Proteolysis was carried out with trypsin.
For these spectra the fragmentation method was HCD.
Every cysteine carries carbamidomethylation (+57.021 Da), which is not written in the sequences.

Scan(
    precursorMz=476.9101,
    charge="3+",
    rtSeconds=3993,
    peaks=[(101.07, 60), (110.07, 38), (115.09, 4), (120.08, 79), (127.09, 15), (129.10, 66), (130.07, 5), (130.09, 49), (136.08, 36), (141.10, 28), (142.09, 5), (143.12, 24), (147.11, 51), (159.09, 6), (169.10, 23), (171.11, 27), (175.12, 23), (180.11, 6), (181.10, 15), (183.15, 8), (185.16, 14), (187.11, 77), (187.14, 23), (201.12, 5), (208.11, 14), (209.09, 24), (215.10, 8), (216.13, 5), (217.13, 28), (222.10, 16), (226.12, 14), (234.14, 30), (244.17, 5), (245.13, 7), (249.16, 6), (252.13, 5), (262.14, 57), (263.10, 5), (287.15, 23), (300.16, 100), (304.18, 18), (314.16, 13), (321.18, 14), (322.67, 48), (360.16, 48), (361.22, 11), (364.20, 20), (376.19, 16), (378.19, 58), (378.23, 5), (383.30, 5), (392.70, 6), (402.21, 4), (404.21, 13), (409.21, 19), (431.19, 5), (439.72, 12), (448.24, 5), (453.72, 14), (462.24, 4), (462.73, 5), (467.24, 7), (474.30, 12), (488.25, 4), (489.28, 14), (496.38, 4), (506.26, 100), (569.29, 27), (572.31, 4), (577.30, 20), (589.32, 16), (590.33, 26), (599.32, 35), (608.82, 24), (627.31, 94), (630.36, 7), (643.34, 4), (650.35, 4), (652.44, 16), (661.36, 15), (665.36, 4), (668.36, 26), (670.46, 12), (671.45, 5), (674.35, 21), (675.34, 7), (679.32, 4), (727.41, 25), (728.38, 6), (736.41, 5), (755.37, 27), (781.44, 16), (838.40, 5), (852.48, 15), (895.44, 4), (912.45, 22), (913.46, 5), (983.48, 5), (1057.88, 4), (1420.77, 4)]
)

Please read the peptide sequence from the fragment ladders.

The neutral mass of the precursor (m/z 476.9101, 3+) is 1427.708 Da.

y ladder, read from the C-terminal end, beginning with water plus a proton (19.018):
y1 147.11: +128.09 = K
y2 262.14: +115.03 = D
y3 409.21: +147.07 = F
y4 506.26: +97.05 = P
y5 577.30: +71.04 = A
y6 674.35: +97.05 = P
Taking the last y ion from MH+ leaves 754.37 = an unresolved gap

b fragments, read from the N-terminus, starting with one proton (1.007):
b2 304.18: +303.17 = a gap that could be F + R
b4 627.31: +323.13 = a gap that could be H + W
b5 755.37: +128.06 = Q

Partial sequence: <303.17><323.13>QPAPFDK.

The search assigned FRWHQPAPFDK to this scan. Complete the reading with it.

303.17 = FR (calculated 303.170)
323.13 = WH (calculated 323.138)
Peptide mass: 1427.710 Da (calculated).

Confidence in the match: near certain
Ion assignments:
101.07 → immonium Q
110.07 → immonium H
120.08 → immonium F
129.10 → y1-H2O
130.09 → y1-NH3
147.11 → y1
159.09 → immonium W
262.14 → y2
287.15 → b2-NH3
304.18 → b2
314.16 → b4++
360.16 → int PFD
378.19 → b5++
392.70 → y7-H2O++
409.21 → y3
431.19 → int APFD
453.72 → b7-NH3++
462.24 → b7++
488.25 → y4-H2O
506.26 → y4
577.30 → y5
599.32 → a4
627.31 → b4
674.35 → y6
755.37 → b5